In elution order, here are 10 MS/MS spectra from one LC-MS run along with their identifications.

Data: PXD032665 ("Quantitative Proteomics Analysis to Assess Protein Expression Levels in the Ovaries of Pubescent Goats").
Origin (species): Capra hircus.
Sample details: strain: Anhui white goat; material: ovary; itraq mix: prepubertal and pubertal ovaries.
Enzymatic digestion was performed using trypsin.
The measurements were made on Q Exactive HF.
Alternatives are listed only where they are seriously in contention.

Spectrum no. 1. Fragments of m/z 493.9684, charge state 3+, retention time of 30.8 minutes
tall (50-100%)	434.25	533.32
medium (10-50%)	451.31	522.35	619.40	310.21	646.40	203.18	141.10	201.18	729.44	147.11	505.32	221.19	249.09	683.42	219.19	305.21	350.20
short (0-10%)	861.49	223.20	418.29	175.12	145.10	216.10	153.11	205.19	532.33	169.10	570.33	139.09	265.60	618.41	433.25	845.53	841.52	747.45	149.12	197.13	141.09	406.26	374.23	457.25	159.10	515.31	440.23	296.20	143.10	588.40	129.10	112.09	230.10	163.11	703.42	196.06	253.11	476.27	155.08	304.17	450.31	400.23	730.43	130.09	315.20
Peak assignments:
* 451.31 = y1
* 522.35 = y2
* 619.40 = y3
* 310.21 = y3^2
* 434.25 = b1
* 533.32 = b2
* 646.40 = b3
* 747.45 = b4
* 861.49 = b5
* 515.31 = b2-H2O
* 729.44 = b4-H2O
* 406.26 = a1
* 505.32 = a2
* 618.41 = a3
* 169.10 = internal-PA
* 216.10 = internal-TN
* 305.21 = whole tag
Proposed sequence: (itraq8)-EVLTNPAK(itraq8) (0.99)

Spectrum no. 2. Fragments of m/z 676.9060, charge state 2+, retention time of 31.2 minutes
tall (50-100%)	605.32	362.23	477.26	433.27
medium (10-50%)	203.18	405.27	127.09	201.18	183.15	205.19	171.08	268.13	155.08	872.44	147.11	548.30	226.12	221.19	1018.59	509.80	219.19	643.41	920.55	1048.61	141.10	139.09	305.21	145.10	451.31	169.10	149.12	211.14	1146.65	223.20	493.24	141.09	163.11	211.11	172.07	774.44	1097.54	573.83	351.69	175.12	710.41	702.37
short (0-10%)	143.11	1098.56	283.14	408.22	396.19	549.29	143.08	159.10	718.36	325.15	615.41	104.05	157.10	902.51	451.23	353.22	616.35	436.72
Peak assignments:
* 451.31 = y1
* 710.41 = y3
* 920.55 = y5
* 362.23 = b1
* 433.27 = b2
* 643.41 = b4
* 774.44 = b5
* 902.51 = b6
* 405.27 = a2
* 615.41 = a4
* 104.05 = imm M
Proposed sequence: (itraq8)-GAPLMQK(itraq8) (0.98)

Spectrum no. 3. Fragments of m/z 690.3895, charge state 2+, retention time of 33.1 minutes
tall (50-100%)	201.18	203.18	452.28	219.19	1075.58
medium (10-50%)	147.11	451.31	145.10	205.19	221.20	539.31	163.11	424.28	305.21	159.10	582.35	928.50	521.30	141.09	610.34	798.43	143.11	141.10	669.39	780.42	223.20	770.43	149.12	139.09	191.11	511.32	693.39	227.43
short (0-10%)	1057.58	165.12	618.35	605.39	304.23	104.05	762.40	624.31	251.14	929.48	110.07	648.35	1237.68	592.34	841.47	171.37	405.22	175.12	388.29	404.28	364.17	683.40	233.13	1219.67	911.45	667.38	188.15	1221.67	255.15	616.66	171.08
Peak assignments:
* 451.31 = y1
* 582.35 = y2
* 669.39 = y3
* 770.43 = y4
* 841.47 = y5
* 928.50 = y6
* 452.28 = b1
* 539.31 = b2
* 610.34 = b3
* 798.43 = b5
* 929.48 = b6
* 521.30 = b2-H2O
* 592.34 = b3-H2O
* 693.39 = b4-H2O
* 780.42 = b5-H2O
* 911.45 = b6-H2O
* 424.28 = a1
* 511.32 = a2
* 104.05 = imm M
* 305.21 = whole tag
Proposed sequence: (itraq8)-FSATSMK(itraq8) (0.99)

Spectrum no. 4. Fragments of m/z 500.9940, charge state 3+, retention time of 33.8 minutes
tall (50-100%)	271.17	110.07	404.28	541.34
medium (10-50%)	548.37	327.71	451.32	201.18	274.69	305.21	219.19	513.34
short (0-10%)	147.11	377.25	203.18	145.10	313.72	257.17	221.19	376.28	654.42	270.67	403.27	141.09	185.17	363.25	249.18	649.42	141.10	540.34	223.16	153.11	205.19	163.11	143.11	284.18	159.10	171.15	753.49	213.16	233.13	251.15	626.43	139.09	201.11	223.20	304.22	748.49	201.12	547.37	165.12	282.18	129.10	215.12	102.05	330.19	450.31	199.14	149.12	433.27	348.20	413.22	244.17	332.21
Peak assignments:
* 451.32 = y1
* 548.37 = y2
* 274.69 = y2^2
* 649.42 = y3
* 748.49 = y4
* 404.28 = b1
* 541.34 = b2
* 271.17 = b2^2
* 654.42 = b3
* 327.71 = b3^2
* 753.49 = b4
* 377.25 = b4^2
* 376.28 = a1
* 513.34 = a2
* 626.43 = a3
* 185.17 = internal-IV-CO
* 199.14 = internal-VV
* 201.12 = internal-VT
* 213.16 = internal-IV
* 223.16 = internal-HI-CO
* 251.15 = internal-HI
* 110.07 = imm H
* 305.21 = whole tag
Proposed sequence: (itraq8)-VHIVVTPK(itraq8) (0.99)

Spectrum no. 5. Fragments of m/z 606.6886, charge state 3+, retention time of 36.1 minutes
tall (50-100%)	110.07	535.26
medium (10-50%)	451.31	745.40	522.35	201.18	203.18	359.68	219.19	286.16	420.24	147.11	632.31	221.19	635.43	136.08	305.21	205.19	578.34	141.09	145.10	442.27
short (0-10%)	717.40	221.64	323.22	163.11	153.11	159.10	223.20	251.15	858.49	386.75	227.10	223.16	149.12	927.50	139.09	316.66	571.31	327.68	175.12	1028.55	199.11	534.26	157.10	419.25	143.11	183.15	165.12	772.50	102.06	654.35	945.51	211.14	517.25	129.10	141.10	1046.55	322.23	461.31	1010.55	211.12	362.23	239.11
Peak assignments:
* 451.31 = y1
* 522.35 = y2
* 635.43 = y3
* 772.50 = y4
* 386.75 = y4^2
* 420.24 = b1
* 535.26 = b2
* 632.31 = b3
* 745.40 = b4
* 858.49 = b5
* 945.51 = b6
* 1046.55 = b7
* 517.25 = b2-H2O
* 927.50 = b6-H2O
* 1028.55 = b7-H2O
* 717.40 = a4
* 211.14 = internal-PI
* 251.15 = internal-HL
* 110.07 = imm H
* 305.21 = whole tag
Proposed sequence: (itraq8)-DDPIISTHLAK(itraq8) (0.99)

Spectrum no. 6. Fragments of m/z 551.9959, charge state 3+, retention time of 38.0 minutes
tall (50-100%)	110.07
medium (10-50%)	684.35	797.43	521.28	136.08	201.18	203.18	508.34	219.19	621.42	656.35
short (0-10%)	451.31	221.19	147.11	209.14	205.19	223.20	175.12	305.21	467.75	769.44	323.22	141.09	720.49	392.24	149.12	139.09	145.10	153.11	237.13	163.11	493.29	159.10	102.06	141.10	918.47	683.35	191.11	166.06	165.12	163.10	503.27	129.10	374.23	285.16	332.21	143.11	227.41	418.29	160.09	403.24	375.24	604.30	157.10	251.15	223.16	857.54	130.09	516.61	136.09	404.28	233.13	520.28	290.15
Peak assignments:
* 451.31 = y1
* 508.34 = y2
* 621.42 = y3
* 720.49 = y4
* 857.54 = y5
* 392.24 = b1
* 521.28 = b2
* 684.35 = b3
* 797.43 = b4
* 467.75 = b5^2
* 503.27 = b2-H2O
* 493.29 = a2
* 656.35 = a3
* 769.44 = a4
* 209.14 = internal-HV-CO
* 237.13 = internal-HV
* 102.06 = imm E
* 110.07 = imm H
* 136.08 = imm Y
* 305.21 = whole tag
Proposed sequence: (itraq8)-SEYIHVLGK(itraq8) (0.99)

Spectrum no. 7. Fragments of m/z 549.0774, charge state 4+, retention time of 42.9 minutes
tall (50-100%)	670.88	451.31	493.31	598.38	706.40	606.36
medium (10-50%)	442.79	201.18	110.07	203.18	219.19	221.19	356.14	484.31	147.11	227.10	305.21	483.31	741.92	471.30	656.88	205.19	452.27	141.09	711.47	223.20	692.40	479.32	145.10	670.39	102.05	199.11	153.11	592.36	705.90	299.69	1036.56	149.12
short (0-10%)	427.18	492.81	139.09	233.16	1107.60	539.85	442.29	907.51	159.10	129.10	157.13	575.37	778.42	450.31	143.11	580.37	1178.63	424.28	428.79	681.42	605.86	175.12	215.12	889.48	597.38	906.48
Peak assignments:
* 451.31 = y1
* 598.38 = y2
* 299.69 = y2^2
* 711.47 = y3
* 442.79 = b2^2
* 493.31 = b3^2
* 606.36 = b5^2
* 670.88 = b6^2
* 706.40 = b7^2
* 741.92 = b8^2
* 580.37 = y2-H2O
* 484.31 = b3-H2O^2
* 424.28 = a1
* 199.11 = internal-TP
* 227.10 = internal-PE
* 356.14 = internal-PEE
* 427.18 = internal-PEEA
* 102.05 = imm E
* 305.21 = whole tag
Proposed sequence: (itraq8)-FK(itraq8)TPEEAALFK(itraq8) (0.99)

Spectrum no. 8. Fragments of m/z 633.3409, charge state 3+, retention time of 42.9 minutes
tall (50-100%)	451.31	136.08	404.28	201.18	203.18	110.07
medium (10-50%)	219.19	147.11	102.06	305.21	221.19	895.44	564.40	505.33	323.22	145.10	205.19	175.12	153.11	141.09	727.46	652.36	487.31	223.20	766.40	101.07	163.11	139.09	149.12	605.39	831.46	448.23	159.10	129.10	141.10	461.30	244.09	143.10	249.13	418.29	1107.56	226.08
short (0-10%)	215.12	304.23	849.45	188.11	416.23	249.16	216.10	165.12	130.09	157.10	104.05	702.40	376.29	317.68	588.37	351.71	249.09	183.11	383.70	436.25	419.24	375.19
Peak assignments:
* 451.31 = y1
* 564.40 = y2
* 727.46 = y3
* 404.28 = b1
* 505.33 = b2
* 652.36 = b3
* 766.40 = b4
* 895.44 = b5
* 487.31 = b2-H2O
* 702.40 = b4-CH4SO
* 1107.56 = b7-CH4SO
* 376.29 = a1
* 102.06 = imm E
* 104.05 = imm M
* 136.08 = imm Y
Proposed sequence: (itraq8)-VTM(ox)NEFEYLK(itraq8) (0.99)

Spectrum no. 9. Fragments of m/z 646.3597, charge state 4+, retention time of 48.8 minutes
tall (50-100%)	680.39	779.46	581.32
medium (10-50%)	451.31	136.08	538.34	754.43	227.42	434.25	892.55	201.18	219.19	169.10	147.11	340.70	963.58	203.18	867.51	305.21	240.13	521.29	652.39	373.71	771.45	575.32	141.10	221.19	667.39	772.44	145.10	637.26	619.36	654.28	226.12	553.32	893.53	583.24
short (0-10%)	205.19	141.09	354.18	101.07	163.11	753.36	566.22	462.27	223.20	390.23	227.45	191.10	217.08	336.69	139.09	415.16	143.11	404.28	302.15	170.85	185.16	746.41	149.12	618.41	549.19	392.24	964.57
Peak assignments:
* 451.31 = y1
* 538.34 = y2
* 667.39 = y3
* 754.43 = y4
* 867.51 = y5
* 434.25 = b1
* 581.32 = b2
* 680.39 = b3
* 779.46 = b4
* 892.55 = b5
* 963.58 = b6
* 553.32 = a2
* 652.39 = a3
* 141.10 = internal-AP-CO
* 169.10 = internal-AP
* 217.08 = internal-SE
* 240.13 = internal-APA
* 305.21 = whole tag
Proposed sequence: (itraq8)-EFVVIAPAANNDAVLSESK(itraq8) (0.99)

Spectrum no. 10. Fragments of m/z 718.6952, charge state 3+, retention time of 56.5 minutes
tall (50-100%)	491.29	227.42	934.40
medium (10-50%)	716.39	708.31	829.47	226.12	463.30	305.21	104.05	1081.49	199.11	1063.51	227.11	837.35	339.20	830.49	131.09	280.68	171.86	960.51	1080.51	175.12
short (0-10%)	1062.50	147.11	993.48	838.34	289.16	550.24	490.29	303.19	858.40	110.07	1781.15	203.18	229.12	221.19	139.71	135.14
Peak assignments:
* 175.12 = y1
* 289.16 = y2
* 550.24 = y4
* 708.31 = y6
* 837.35 = y7
* 934.40 = y8
* 1081.49 = y9
* 491.29 = b1
* 716.39 = b3
* 960.51 = b5
* 463.30 = a1
* 226.12 = internal-PQ
* 339.20 = internal-PQI
* 104.05 = imm M
* 305.21 = whole tag
Proposed sequence: (itraq8)-WPQIMIFPEGTC(cam)TNR (0.99)